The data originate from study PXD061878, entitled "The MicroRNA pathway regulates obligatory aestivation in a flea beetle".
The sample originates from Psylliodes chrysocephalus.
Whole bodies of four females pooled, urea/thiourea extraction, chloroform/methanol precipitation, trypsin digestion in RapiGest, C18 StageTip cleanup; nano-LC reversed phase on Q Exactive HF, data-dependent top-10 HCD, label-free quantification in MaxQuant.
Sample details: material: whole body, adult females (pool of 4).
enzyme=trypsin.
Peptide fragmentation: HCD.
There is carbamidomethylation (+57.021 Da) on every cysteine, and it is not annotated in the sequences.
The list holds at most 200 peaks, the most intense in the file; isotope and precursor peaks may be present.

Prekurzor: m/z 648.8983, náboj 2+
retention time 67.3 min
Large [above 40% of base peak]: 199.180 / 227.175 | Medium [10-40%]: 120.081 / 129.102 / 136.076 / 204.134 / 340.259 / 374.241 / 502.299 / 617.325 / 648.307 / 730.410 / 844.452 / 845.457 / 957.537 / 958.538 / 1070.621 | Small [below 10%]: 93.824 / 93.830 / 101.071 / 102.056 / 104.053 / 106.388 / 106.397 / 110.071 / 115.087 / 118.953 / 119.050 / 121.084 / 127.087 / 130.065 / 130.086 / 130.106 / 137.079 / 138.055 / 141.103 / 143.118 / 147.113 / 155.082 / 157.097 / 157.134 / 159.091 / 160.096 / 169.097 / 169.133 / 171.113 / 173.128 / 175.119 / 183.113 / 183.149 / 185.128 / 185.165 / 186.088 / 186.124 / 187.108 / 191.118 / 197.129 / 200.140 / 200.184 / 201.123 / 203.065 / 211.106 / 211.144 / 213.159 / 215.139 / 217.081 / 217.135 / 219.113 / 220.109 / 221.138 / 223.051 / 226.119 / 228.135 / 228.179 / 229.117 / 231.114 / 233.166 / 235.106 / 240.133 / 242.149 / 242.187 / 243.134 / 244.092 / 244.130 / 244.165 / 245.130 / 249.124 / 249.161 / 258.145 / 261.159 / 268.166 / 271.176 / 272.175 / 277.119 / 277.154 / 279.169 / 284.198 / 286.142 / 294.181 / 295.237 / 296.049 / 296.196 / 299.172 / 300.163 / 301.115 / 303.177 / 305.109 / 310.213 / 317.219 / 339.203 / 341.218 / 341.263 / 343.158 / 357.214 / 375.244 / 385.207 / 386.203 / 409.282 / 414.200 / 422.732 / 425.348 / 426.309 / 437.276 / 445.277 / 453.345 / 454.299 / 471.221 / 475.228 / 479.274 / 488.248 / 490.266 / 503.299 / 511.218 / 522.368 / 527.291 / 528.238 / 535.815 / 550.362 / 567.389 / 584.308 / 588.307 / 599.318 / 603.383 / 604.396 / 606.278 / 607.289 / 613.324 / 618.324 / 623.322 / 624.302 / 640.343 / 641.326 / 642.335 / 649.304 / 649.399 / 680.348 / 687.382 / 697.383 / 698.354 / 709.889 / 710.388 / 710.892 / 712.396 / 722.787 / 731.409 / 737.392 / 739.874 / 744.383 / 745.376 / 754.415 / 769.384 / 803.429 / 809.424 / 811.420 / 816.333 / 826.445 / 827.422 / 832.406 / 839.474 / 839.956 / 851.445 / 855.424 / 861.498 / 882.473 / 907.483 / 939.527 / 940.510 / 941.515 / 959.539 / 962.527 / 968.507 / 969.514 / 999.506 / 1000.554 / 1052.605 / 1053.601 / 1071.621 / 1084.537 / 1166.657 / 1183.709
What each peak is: 147.113 [y1], 204.134 [y2], 317.219 [y3], 374.241 [y4], 445.277 [y5], 502.299 [y6], 617.325 [y7], 730.410 [y8], 844.452 [y9], 422.732 [y9++], 957.537 [y10], 479.274 [y10++], 1070.621 [y11], 535.815 [y11++], 1183.709 [y12], 227.175 [b2], 340.259 [b3], 453.345 [b4], 567.389 [b5], 129.102 [y1-H2O], 130.086 [y1-NH3], 186.124 [y2-H2O], 187.108 [y2-NH3], 357.214 [y4-NH3], 599.318 [y7-H2O], 300.163 [y7-H2O++], 712.396 [y8-H2O], 826.445 [y9-H2O], 827.422 [y9-NH3], 939.527 [y10-H2O], 940.510 [y10-NH3], 1052.605 [y11-H2O], 1053.601 [y11-NH3], 550.362 [b5-NH3], 199.180 [a2], 425.348 [a4], 143.118 [internal GL-CO], 171.113 [internal GL], 186.088 [internal GAG], 200.140 [internal LN-CO], 201.123 [internal LD-CO], 228.135 [internal LN], 229.117 [internal LD], 242.149 [internal AGL], 244.092 [internal DGA], 286.142 [internal LDG], 299.172 [internal GAGL], 301.115 [internal DGAG], 341.218 [internal ILN], 454.299 [internal LILN], 130.106 [y1-H2O M+1], 200.184 [a2 M+1], 228.179 [b2 M+1], 341.263 [b3 M+1], 375.244 [y4 M+1], 503.299 [y6 M+1], 618.324 [y7 M+1], 731.409 [y8 M+1], 845.457 [y9 M+1], 941.515 [y10-NH3 M+1], 958.538 [y10 M+1], 959.539 [y10 M+2], 1071.621 [y11 M+1]
Proposed peptides:
* LLILNLDGAGLGK (confidence 99%)
Elemental formula: C59H105N15O17; Calculated monoisotopic mass: 1295.7813 Da; Precursor mass error: +0.6 ppm; Matched intensity: 74%; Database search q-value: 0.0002; Protein match: Uncharacterized protein (PSYICH_LOCUS127, A0A9P0G6F8); Residues: 127-139; Taxon: Psylliodes chrysocephalus; Observed mass: 1295.782 Da; Residues the ladder does not order: none